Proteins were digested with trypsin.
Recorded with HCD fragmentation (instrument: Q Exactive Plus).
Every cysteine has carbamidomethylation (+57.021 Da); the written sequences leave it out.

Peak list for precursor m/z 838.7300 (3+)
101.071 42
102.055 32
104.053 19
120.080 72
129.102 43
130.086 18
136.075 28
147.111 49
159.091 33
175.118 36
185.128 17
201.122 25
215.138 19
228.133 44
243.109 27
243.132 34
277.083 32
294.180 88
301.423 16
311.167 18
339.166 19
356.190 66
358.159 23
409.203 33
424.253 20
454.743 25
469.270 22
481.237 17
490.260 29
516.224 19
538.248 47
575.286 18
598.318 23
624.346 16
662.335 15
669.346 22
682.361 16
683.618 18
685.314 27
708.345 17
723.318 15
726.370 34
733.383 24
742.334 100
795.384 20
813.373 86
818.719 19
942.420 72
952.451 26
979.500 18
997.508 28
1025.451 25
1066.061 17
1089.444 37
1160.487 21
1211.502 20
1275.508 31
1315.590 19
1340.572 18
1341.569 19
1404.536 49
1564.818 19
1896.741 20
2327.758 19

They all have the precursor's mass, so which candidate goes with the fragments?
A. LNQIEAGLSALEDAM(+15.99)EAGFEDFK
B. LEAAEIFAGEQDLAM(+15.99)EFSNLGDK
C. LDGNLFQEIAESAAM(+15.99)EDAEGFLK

A. b and y ions with a match: 18 for A, 3 for B and 1 for C.

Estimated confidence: 0.99
Peaks accounted for: 101.07 -> immonium Q; 102.06 -> immonium E; 104.05 -> immonium M; 120.08 -> immonium F; 129.10 -> y1-H2O; 130.09 -> y1-NH3; 147.11 -> y1; 185.13 -> int(AL); 201.12 -> int(LS); 215.14 -> int(IE-CO); 228.13 -> b2; 243.11 -> int(NQ); 243.13 -> int(IE); 277.08 -> int(M(+15.99)E); 294.18 -> y2; 339.17 -> b3-NH3; 356.19 -> b3; 358.16 -> int(LED); 409.20 -> y3; 469.27 -> b4; 538.25 -> y4; 598.32 -> b5; 669.35 -> b6; 685.31 -> y5; 726.37 -> b7; 742.33 -> y6; 813.37 -> y7; 942.42 -> y8; 979.50 -> b10-H2O; 997.51 -> b10; 1025.45 -> y9-CH4SO; 1089.44 -> y9; 1160.49 -> y10; 1211.50 -> y11-CH4SO; 1275.51 -> y11; 1404.54 -> y12